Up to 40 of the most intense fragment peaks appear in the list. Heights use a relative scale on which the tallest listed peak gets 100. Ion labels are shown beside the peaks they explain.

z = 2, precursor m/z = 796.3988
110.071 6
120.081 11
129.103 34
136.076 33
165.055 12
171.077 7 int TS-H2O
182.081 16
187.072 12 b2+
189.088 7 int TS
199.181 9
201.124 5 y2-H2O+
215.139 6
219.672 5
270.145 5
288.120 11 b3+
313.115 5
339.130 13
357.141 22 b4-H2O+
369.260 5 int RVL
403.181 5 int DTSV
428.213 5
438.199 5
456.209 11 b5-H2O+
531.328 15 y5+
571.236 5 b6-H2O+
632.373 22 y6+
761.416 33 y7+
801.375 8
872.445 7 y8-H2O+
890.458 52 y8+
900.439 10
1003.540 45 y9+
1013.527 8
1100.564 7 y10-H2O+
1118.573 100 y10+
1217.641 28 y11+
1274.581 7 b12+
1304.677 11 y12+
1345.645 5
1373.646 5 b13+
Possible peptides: {"ADTSVDLEETGRVLS": "almost certain, 99%"}
Mods: none
Chemical formula: C65H110N18O28
Precursor error: +5.9 ppm
Bond coverage: 11 of 14
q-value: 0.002
Protein's organism: Homo sapiens
Observed mass: 1590.783 Da

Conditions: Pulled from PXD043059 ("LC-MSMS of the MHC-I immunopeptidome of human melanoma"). Sample origin: Homo sapiens. Sample details: extract: MHC class I immunoprecipitated peptides. The samples were not digested with a protease. Data were collected on orbitrap.